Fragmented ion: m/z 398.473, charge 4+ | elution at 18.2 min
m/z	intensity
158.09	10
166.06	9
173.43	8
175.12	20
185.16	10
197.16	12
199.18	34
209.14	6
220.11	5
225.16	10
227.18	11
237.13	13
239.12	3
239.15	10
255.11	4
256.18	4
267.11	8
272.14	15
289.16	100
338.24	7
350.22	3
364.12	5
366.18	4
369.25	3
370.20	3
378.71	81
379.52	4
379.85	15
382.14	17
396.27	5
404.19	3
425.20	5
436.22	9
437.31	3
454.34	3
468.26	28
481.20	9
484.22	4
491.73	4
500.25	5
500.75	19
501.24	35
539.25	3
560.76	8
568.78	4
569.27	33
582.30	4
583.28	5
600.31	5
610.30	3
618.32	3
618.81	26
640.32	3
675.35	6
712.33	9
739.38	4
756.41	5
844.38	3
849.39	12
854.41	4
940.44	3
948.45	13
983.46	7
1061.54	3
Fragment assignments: y1-NH3 (158.09), y1 (175.12), int LI-CO (199.18), int VH-CO (209.14), b2-NH3 (225.16), int LI (227.18), int VH (237.13), int HE-CO (239.12), int VR (256.18), int HE (267.11), y2-NH3 (272.14), y2 (289.16), b3-NH3 (338.24), int IVH (350.22), int HEN(deam)-H2O (364.12), int VHE (366.18), y6-NH3++ (370.20), y6++ (378.71), y9+++ (379.85), int HEN(deam) (382.14), y3 (404.19), y7++ (436.22), b4-NH3 (437.31), b4 (454.34), int N(deam)VRP (468.26), int VHEN(deam) (481.20), y4-NH3 (484.22), y8-H2O++ (491.73), y8++ (500.75), y4 (501.24), y9-NH3++ (560.76), y9++ (569.27), y10-NH3++ (610.30), y10++ (618.81), y11++ (675.35), y6-NH3 (739.38), y6 (756.41), y7-NH3 (854.41), y8-NH3 (983.46)
Possible identities:
- KLIVHEN(deam)VRPDNR [99%]
Modifications: deamidation on N7; Chemical formula: C68H115N23O21; Matched intensity: 80%; Bonds covered: 10 of 12; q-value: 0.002; Source protein: Polyribonucleotide nucleotidyltransferase (pnp, Q18BI4); Species: Clostridioides difficile; Residues the ladder does not order: K1-L2, V8-R9

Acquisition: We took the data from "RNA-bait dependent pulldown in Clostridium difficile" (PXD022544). Sample origin: Clostridioides difficile 630. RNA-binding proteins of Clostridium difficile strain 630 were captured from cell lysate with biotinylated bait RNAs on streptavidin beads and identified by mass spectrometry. Conditions of this sample: strain: 630; material: cell lysate; extract: RNA-bait pull-down eluate (streptavidin beads). Enzyme used for proteolysis: trypsin. Spectra from Orbitrap Fusion, fragmentation method HCD.